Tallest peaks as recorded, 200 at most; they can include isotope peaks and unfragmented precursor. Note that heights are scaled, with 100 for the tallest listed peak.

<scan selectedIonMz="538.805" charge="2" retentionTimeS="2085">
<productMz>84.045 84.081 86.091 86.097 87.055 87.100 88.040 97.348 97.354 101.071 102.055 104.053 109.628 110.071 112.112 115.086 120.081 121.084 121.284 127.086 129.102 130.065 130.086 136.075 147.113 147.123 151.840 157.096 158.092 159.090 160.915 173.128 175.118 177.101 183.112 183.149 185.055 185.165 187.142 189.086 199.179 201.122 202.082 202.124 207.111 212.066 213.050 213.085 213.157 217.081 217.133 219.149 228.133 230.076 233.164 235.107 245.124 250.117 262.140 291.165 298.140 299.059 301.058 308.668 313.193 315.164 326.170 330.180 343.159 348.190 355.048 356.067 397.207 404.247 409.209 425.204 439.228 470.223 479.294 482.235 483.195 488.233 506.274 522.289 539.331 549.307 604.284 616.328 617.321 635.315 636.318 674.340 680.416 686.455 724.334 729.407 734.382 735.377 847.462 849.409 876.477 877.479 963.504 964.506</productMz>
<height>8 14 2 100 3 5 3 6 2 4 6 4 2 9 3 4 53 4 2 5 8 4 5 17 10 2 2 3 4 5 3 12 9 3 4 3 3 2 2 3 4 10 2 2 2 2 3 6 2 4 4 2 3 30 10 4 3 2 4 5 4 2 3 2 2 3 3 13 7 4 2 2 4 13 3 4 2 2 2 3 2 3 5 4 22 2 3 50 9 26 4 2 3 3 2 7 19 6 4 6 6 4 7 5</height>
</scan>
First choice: LSFIPDLGSK
Assignment confidence: near certain, 99%
Not ruled out: n/a
Molecular formula: C50H81N11O15 | Share of listed intensity explained: 50%
Peaks accounted for:
mz,ion
147.11,y1
291.17,y3
404.25,y4
616.33,y6
308.67,y6(2+)
729.41,y7
876.48,y8
963.50,y9
201.12,b2
348.19,b3
129.10,y1-H2O
130.09,y1-NH3
183.11,b2-H2O
330.18,b3-H2O
173.13,a2
207.11,SF-CO internal
213.09,PD internal
235.11,SF internal
326.17,IPD internal
470.22,PDLGS internal
84.08,immonium K-NH3
86.10,immonium L/I
88.04,immonium D
120.08,immonium F
87.10,immonium L/I isotope
121.08,immonium F isotope
202.12,b2 isotope
877.48,y8 isotope
964.51,y9 isotope

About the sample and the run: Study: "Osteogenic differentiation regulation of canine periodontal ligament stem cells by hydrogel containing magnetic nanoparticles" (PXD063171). The sample was taken from Canis lupus lupus. Recorded for this sample: material: periodontal ligament stem cells. Enzyme used for proteolysis: trypsin. Source instrument: Q Exactive.